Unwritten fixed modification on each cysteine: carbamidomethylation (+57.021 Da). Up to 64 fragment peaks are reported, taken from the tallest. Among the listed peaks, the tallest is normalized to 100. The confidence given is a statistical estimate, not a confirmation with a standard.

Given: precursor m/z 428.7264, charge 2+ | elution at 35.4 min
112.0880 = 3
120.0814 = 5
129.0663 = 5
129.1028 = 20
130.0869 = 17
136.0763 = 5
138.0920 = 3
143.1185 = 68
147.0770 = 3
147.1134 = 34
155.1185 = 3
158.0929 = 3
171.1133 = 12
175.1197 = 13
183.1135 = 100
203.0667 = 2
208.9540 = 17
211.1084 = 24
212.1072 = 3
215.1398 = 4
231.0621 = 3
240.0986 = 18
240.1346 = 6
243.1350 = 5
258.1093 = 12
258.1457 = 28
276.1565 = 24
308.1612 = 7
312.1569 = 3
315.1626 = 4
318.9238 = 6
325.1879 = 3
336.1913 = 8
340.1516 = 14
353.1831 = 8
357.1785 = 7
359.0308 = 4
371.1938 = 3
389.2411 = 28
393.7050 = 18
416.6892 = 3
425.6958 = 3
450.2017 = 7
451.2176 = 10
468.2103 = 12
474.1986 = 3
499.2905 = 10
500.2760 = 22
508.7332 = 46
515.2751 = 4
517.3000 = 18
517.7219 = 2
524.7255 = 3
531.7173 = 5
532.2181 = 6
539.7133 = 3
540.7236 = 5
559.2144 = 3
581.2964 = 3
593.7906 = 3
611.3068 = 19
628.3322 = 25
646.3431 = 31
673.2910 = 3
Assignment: (-17.03)-QVEQLEK (0.99)
Calculated mass: 855.4338 Da; Intensity explained: 60%; Cleavages seen: 5 of 6; Protein match: Eukaryotic translation initiation factor 3 subunit A (EIF3A, Q14152); Location: 673-679; Organism: Homo sapiens
Matched peaks: 183.1135 [a(2)] | 147.1134 [y(1)] | 646.3431 [y(5)] | 389.2411 [y(3)] | 258.1457 [y(2)-H2O] | 628.3322 [y(5)-H2O] | 276.1565 [y(2)] | 211.1084 [b(2)] | 500.2760 [y(4)-NH3] | 129.1028 [y(1)-H2O] | 240.0986 [internal EQ-H2O] | 517.3000 [y(4)] | 130.0869 [y(1)-NH3] | 340.1516 [b(3)] | 258.1093 [internal EQ] | 468.2103 [b(4)] | 499.2905 [y(4)-H2O] | 353.1831 [internal EQL-H2O] | 357.1785 [internal VEQ] | 450.2017 [b(4)-H2O] | 243.1350 [internal LE] | 215.1398 [internal LE-CO] | 315.1626 [y(5)-NH3(2+)] | 371.1938 [internal EQL] | 581.2964 [b(5)] | 312.1569 [a(3)]

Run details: This one is from Homo sapiens. Digest: trypsin. Tandem mass spectra were obtained by HCD.